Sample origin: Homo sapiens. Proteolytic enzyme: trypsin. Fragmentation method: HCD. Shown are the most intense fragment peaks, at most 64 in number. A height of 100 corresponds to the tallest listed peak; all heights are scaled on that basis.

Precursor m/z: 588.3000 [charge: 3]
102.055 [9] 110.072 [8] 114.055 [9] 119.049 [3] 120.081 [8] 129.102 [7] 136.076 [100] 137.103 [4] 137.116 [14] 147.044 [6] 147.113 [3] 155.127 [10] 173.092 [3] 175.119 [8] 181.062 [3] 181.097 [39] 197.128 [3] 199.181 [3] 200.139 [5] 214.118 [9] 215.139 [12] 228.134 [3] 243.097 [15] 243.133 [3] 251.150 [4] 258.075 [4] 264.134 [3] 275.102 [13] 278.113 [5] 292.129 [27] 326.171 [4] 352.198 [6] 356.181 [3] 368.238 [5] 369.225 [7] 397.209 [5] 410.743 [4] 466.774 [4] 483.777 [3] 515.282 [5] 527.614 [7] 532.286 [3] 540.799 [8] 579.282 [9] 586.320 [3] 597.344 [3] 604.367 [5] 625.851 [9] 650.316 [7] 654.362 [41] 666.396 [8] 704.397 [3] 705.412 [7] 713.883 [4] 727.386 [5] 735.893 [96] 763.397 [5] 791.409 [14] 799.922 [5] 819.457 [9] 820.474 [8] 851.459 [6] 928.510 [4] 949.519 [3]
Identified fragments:
175.119: y1
369.225: y3
666.396: y6
483.777: y9^2
540.799: y10^2
597.344: y11^2
625.851: y12^2
654.362: y13^2
735.893: y14^2
799.922: y15^2
292.129: b2
352.198: y3-NH3
949.519: y9-NH3
532.286: y10-NH3^2
727.386: y14-NH3^2
791.409: y15-NH3^2
275.102: b2-NH3
264.134: a2
197.128: internal PV
200.139: internal LN-CO
228.134: internal LN
278.113: internal YGG
136.076: imm Y
Leading candidate: YQYGGLNSGRPVTPPR as its M+1 isotope - 90%
Modified residues: none; Intensity explained: 57%; From protein: Serine/threonine-protein phosphatase PP1-beta catalytic subunit (PPP1CB, P62140)